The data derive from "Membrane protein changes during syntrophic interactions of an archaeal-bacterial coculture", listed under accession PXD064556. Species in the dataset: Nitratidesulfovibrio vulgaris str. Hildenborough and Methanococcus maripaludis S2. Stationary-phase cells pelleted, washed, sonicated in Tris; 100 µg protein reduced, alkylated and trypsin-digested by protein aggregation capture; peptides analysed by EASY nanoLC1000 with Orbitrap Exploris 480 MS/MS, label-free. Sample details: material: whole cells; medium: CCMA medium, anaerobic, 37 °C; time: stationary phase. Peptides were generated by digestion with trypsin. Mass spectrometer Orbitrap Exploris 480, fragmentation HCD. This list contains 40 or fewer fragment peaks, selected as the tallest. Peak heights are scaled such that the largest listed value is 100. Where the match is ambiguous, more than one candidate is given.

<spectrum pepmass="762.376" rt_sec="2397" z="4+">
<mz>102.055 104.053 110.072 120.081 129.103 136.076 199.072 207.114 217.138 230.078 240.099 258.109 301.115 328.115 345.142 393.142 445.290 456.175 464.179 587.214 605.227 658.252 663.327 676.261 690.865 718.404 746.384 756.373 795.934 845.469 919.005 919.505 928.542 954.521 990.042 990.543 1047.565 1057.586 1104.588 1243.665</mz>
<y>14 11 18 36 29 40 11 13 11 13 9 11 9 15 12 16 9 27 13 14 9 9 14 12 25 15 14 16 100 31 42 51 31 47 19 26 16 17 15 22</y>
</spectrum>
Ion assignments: a1 = 102.055 | immonium M = 104.053 | immonium H = 110.072 | immonium F = 120.081 | y1-18 = 129.103 | immonium Y = 136.076 | b2-18 = 199.072 | ND internal = 230.078 | EQ-18 internal = 240.099 | EQ internal = 258.109 | NDA internal = 301.115 | b3-18 = 328.115 | SEQ internal = 345.142 | YND internal = 393.142 | y4 = 445.290 | b4-18 = 456.175 | AYND internal = 464.179 | b5-18 = 587.214 | b5 = 605.227 | b6-18 = 658.252 | PLHWE internal = 663.327 | b6 = 676.261 | y11^2+ = 690.865 | y6 = 718.404 | y13^2+ = 795.934 | y14^2+ = 845.469 | y15^2+ = 919.005 | y15^2+ iso1 = 919.505 | y8 = 928.542 | y16^2+ = 954.521 | y17^2+ = 990.042 | y17^2+ iso1 = 990.543 | y9 = 1057.586 | y10 = 1243.665
Best hit: ESEQMAYNDAAFVPLHWEPLSWAARK
Estimated probability: 99%
PTMs: none; Formula: C139H200N36O40S; Protein match: Oligopeptide/dipeptide ABC transporter, periplasmic oligopeptide/dipeptide-binding protein (DVU_0169, Q72FP4); Residues: 472-497; Species: Nitratidesulfovibrio vulgaris; Observed mass: 3045.475 Da